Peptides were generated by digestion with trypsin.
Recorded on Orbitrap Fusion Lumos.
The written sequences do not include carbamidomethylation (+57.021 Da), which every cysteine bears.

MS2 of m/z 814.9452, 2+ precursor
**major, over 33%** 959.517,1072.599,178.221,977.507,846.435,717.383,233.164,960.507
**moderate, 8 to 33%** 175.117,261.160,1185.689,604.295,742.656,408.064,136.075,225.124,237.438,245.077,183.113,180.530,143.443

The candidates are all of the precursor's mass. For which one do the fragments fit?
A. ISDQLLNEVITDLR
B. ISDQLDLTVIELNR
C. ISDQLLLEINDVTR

(C)

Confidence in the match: very strong
Matched peaks: 175.117: y1, 604.295: y5, 717.383: y6, 846.435: y7, 959.517: y8, 1072.599: y9, 1185.689: y10, 183.113: b2-H2O